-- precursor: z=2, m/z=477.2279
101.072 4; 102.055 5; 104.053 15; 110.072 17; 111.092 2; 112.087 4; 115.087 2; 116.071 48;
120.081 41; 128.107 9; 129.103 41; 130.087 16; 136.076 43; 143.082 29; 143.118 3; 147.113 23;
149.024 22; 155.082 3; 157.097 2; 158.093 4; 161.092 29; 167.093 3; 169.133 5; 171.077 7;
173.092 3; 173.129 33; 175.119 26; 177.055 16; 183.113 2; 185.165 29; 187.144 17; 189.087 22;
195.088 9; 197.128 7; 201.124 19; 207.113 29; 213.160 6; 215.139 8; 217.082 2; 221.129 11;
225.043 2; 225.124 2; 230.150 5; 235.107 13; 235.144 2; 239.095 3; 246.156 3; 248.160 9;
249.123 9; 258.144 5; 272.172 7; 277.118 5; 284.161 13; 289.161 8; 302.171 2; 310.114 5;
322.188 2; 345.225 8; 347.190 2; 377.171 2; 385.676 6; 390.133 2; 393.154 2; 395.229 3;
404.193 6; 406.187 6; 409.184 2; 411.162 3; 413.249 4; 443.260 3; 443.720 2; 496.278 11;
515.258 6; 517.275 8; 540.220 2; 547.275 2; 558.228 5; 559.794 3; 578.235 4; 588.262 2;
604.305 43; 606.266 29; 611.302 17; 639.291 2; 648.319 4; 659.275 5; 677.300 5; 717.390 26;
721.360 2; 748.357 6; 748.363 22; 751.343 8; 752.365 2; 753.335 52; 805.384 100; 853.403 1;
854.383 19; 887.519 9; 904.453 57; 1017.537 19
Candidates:
* VTFEAC(cam)AR (99%)
Modified residues: carbamidomethylation on C6 | Monoisotopic mass: 952.4437 Da | Mass error: -2.5 ppm | Bond coverage: 6 of 7 | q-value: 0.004 | From protein: Intraflagellar transport protein 27 homolog (Tb927.3.5550, Q580S0) | Position in protein: 94-101 | Species: Trypanosoma brucei | Precursor neutral mass: 952.441 Da | Order not fixed by the main ion series: E4-A5
Assigned peaks: y6 (753.34); immonium F (120.08); a2 (173.13); y5 (606.27); y1 (175.12); y7 (854.38); b2 (201.12); y3 (406.19); immonium E (102.06); y1-NH3 (158.09); immonium R-NH3 (112.09); y2 (246.16); y6^2 (377.17); b2-H2O (183.11); y5-H2O (588.26)

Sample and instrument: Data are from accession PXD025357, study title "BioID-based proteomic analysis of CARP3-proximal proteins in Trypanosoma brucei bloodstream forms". Material from Trypanosoma brucei was analysed. The sample: material: cells; time: bloodstream form. Digestion: trypsin. Acquisition was done on Q Exactive. Multiply charged fragments may be listed at their singly charged m/z, since the data were charge-deconvoluted.